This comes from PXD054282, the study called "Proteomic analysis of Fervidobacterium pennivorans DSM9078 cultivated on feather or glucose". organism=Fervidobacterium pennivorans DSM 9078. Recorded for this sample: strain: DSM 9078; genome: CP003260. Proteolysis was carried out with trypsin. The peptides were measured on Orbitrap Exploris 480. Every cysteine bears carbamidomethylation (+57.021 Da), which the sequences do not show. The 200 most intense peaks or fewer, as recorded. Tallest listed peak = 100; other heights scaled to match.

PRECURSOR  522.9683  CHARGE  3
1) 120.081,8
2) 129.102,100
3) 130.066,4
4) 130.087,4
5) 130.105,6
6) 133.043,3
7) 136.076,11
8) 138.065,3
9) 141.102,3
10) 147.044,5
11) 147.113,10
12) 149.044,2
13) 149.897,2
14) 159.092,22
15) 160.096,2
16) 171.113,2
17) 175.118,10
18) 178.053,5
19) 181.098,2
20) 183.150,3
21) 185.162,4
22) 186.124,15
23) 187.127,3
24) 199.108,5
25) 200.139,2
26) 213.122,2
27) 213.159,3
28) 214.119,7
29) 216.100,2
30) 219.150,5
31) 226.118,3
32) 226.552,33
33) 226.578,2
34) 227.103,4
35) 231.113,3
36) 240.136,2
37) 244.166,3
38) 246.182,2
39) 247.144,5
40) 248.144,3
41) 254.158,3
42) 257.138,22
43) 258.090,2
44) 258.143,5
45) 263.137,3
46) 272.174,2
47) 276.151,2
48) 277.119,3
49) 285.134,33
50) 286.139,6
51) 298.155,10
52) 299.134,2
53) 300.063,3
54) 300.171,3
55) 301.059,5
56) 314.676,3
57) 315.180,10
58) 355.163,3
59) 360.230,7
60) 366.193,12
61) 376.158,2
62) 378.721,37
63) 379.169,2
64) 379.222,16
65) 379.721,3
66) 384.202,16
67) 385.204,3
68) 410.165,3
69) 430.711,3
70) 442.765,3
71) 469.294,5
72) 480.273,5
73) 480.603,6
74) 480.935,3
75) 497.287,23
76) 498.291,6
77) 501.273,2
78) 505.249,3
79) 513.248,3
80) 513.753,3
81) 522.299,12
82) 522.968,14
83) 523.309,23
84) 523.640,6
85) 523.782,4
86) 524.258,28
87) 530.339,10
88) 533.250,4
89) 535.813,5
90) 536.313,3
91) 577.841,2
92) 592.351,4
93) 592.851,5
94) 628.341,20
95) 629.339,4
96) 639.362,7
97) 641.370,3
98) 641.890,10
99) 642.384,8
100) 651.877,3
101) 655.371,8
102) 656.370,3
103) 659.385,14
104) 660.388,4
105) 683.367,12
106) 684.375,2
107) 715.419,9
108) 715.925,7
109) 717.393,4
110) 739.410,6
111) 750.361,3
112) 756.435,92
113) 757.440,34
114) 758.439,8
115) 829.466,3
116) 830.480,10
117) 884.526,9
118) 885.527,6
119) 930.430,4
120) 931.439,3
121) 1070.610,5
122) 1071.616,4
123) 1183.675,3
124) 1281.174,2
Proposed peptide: HFVLWKPEQVRK
Probability: 99%
Modifications: none; Cleavages seen: 9 of 11; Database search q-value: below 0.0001; Protein match: Zn-dependent protease-like protein (Ferpe_1909, H9UEL5); Location: 110-121; Organism: Fervidobacterium pennivorans; Precursor neutral mass: 1565.883 Da; Stretches of unproven order: Q9-R11
Peak labels:
120.081	imm. F
129.102	y1-H2O
130.087	y1-NH3
130.105	y1-H2O M+1
147.113	y1
159.092	imm. W
160.096	imm. W M+1
199.108	PE-CO internal
213.159	VL internal
219.150	FV-CO internal
227.103	PE internal
247.144	FV internal
257.138	a2
258.143	a2 M+1
272.174	LW-CO internal
285.134	b2
286.139	b2 M+1
300.171	LW internal
315.180	WK internal
355.163	PEQ internal
360.230	FVL internal
366.193	b3-H2O
378.721	y6++
379.222	y6++ M+1
379.721	y6++ M+2
384.202	b3
385.204	b3 M+1
442.765	y7++
469.294	a4
497.287	b4
498.291	b4 M+1
522.968	prec+++
530.339	y4
535.813	y8++
536.313	y8++ M+1
592.351	y9++
641.370	y5-H2O
641.890	y10++
655.371	a5
656.370	a5 M+1
659.385	y5
660.388	y5 M+1
683.367	b5
684.375	b5 M+1
715.419	y11++
715.925	y11++ M+1
739.410	y6-NH3
756.435	y6
757.440	y6 M+1
758.439	y6 M+2
884.526	y7
885.527	y7 M+1
1070.610	y8
1071.616	y8 M+1